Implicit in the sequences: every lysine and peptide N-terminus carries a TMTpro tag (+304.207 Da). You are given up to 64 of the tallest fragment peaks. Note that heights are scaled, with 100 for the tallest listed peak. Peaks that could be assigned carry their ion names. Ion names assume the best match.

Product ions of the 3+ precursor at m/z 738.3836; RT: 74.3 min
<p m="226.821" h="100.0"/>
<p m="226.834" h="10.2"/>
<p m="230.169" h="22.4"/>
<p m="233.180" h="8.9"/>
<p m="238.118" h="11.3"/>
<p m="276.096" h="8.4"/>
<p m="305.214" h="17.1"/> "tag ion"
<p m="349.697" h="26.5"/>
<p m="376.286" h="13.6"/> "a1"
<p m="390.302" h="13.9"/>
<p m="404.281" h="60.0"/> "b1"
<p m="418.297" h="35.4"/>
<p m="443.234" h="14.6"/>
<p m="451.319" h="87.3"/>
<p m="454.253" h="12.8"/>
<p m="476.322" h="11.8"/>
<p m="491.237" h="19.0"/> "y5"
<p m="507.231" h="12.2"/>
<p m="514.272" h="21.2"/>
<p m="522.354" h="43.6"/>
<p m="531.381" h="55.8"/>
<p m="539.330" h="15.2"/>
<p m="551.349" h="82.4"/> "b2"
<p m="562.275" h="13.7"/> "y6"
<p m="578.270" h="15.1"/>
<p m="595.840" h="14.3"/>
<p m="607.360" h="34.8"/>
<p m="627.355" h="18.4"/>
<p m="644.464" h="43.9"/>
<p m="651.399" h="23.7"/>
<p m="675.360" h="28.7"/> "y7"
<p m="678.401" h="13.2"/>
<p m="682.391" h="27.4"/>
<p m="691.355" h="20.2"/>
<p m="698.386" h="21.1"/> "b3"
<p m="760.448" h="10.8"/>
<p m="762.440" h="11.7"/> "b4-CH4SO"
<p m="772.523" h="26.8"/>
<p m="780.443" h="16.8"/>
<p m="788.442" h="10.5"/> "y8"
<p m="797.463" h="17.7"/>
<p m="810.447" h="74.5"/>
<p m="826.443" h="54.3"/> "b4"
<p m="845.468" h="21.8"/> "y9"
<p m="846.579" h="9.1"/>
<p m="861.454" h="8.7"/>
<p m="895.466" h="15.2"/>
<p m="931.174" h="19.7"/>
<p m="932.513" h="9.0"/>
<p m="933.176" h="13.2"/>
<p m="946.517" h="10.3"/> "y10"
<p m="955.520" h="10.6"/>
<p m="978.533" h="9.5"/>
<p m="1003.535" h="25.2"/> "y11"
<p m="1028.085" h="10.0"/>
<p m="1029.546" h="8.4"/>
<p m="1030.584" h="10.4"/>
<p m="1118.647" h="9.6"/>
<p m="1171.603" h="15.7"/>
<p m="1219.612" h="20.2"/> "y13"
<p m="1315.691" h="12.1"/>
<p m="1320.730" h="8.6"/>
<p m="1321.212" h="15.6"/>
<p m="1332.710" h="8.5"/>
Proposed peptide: VFM[+15.9949]QPASEGTGIIAGGAMR
Confidence in the match: firm, 99%
Could also be: none close
Modifications: oxidation on M3
Theoretical neutral mass: 2212.1305 Da
Intensity explained: 28%
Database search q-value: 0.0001
Neutral mass: 2212.129 Da
Residues whose order the peaks leave open: P5-A6, S7-E8, G15-R19

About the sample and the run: Digestion of the proteins employed trypsin. Analysis was carried out on Orbitrap Fusion Lumos.